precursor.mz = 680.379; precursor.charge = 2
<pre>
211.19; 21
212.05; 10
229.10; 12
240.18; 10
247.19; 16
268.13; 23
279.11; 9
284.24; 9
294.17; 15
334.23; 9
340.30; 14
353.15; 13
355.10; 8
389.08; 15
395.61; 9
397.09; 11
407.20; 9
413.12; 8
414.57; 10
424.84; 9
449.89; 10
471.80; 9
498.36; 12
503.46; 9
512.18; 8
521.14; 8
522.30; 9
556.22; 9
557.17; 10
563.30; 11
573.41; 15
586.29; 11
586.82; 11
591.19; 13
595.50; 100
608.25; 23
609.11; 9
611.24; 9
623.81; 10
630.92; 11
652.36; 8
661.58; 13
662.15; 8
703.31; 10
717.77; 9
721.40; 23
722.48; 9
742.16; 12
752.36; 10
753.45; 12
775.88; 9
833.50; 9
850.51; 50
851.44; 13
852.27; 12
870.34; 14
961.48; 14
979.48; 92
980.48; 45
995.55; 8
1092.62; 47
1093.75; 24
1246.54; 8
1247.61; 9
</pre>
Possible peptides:
1. LGPLEELSNLFK [99%]
PTMs: none; Chemical formula: C63H102N14O19; Calculated monoisotopic mass: 1358.7446 Da; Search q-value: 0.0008; Precursor neutral mass: 1358.743 Da; Termini: one end was not made by the enzyme
Annotation:
595.50	y10^2
979.48	y8
850.51	y7
1092.62	y9
980.48	y8 M+1
1093.75	y9 M+1
268.13	b3
721.40	y6
608.25	y5
294.17	y2
961.48	y8-H2O
851.44	y7 M+1
353.15	a4
240.18	a3
752.36	b7
623.81	y11^2
609.11	y5 M+1
407.20	y3
722.48	y6 M+1
521.14	y4
1246.54	y11

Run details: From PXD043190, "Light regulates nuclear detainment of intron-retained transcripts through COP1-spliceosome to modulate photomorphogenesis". Source organism: Arabidopsis thaliana. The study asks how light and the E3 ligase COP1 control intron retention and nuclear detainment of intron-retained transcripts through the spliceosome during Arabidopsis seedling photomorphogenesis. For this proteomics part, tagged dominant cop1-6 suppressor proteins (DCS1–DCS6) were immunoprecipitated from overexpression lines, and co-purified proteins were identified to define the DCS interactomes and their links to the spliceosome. Experimental condition: genotype: DCS6 overexpression (YFP tag); treatment: immunoprecipitation bait DCS6 (YFP tag). Cleaved with trypsin. The fragmentation method was HCD, and the measurements were made on Orbitrap Fusion. Low-resolution MS/MS; allow 0.5 m/z on fragment masses.